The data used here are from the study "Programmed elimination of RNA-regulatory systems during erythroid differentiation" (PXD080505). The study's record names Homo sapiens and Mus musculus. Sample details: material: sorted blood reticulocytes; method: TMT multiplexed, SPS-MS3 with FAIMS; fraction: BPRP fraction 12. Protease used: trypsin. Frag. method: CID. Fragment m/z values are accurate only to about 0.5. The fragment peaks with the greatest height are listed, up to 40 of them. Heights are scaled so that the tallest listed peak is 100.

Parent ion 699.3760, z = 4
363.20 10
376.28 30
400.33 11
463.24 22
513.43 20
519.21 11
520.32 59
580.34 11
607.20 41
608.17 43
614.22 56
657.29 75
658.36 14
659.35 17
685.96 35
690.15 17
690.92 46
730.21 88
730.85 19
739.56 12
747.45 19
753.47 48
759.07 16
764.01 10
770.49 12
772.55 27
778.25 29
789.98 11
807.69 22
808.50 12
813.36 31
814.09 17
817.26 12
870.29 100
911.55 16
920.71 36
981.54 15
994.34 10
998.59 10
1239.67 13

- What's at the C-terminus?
  K (lysine).

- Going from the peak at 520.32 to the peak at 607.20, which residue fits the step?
  The interval measures 86.88 and matches serine (S), residue mass 87.03.

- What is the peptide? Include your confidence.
  - [TMT6plex]-TVC[Carbamidomethyl]TIAAHEGTLAAITFNSSGSK[TMT6plex] (99%)

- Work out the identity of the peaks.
  y1	376.28
y2	463.24
y3	520.32
y4	607.20
b11^2	685.96
b13^2	778.25
b14^2	813.36
b15^2	870.29
b16^2	920.71
b17^2	994.34
b16-H2O^2	911.55

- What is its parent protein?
  WD repeat domain phosphoinositide-interacting protein 1 (Wipi1, Q8R3E3, Mus musculus), residues 178 to 200.

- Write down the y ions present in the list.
  y1, y2, y3 and y4.

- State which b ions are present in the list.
  b11, b13, b14, b15, b16 and b17.

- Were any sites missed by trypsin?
  None were missed.